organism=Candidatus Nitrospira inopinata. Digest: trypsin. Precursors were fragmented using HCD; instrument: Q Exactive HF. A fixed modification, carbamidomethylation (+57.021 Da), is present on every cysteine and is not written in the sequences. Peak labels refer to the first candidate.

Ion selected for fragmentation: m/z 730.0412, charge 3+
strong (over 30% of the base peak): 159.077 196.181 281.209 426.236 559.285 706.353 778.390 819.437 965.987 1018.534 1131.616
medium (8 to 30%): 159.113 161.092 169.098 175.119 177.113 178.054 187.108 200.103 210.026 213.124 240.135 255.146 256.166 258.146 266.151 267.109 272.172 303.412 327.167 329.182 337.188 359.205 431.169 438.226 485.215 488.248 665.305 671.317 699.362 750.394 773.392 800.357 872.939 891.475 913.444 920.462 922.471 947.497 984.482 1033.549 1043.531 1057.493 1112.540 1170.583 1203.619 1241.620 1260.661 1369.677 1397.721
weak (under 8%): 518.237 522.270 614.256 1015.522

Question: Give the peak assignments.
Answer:
175.119 y1
272.172 y2
359.205 y3
488.248 y4
559.285 y5
706.353 y6
819.437 y7
947.497 y8
1018.534 y9
1131.616 y10
1260.661 y11
1397.721 y12
699.362 y12++
872.939 y15++
922.471 y16++
965.987 y17++
1015.522 y18++
159.077 b2
258.146 b3
1057.493 b10
1170.583 b11
1241.620 b12
1369.677 b13
255.146 y2-NH3
240.135 b3-H2O
327.167 b4-H2O
426.236 b5-H2O
773.392 b8-H2O
159.113 int(VS-CO)
169.098 int(VS-H2O)
187.108 int(VS)
200.103 int(AQ)
267.109 int(HE)
485.215 int(EAFH)

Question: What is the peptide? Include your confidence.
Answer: {"TGVSVEAFHEIAQIFAESPR": "confident"}

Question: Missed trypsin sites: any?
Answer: None were missed.

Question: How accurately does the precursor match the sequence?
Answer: From the calculated m/z, 730.0393, an error of +2.6 ppm follows.

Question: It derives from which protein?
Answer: Putative NADH-quinone oxidoreductase, subunit G (NITINOP_1111, A0A0S4KUI4), residues 503 to 522.